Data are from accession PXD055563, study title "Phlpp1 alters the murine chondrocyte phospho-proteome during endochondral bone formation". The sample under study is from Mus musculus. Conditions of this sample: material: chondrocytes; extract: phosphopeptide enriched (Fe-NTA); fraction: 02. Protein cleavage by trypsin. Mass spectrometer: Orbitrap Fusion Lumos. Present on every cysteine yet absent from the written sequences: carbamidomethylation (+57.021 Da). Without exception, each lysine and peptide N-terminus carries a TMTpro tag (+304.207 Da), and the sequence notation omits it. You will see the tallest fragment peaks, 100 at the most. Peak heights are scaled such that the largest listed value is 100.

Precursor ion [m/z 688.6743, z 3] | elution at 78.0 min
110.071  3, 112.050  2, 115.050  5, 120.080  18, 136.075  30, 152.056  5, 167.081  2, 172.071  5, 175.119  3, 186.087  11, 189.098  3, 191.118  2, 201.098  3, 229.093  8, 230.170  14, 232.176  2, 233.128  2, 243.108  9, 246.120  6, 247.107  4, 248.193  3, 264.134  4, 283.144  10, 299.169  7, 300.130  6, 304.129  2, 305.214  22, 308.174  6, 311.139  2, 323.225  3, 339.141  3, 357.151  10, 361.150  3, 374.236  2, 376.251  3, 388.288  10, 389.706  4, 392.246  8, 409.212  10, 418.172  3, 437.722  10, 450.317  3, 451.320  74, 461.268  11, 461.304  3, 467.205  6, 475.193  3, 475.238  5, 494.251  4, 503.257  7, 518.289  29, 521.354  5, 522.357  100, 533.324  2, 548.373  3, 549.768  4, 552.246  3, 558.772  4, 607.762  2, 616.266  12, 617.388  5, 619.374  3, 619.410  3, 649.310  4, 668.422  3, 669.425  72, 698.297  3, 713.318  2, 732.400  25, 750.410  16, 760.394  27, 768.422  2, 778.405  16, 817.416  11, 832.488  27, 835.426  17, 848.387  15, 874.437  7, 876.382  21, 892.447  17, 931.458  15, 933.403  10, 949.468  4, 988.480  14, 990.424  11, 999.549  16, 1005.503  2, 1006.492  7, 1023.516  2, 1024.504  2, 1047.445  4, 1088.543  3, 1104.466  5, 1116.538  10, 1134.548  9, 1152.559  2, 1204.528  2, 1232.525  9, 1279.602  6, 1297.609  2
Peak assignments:
451.32: y1
522.36: y2
669.43: y3
832.49: y4
392.25: b1
616.27: b3
713.32: b4
876.38: b5
933.40: b6
990.42: b7
1047.45: b8
1104.47: b9
1232.53: b10
461.27: b2-H3PO4
518.29: b3-H3PO4
778.41: b5-H3PO4
835.43: b6-H3PO4
892.45: b7-H3PO4
949.47: b8-H3PO4
1006.49: b9-H3PO4
1134.55: b10-H3PO4
1297.61: b11-H3PO4
848.39: a5
1204.53: a10
115.05: int GG
172.07: int GGG
186.09: int GQ
229.09: int GGGG
243.11: int GGQ
283.14: int YF-CO
300.13: int GGGQ
311.14: int YF
120.08: Imm-F
136.08: Imm-Y
305.21: intact tag
Proposed peptide: SS(+79.97)GPYGGGGQYFAK
Match confidence: more likely than not
Runners-up: S(+79.97)SGPYGGGGQYFAK, less likely
Protein: Heterogeneous nuclear ribonucleoprotein A1 (Hnrnpa1, P49312); Location: 285-298; Precursor neutral mass: 2063.001 Da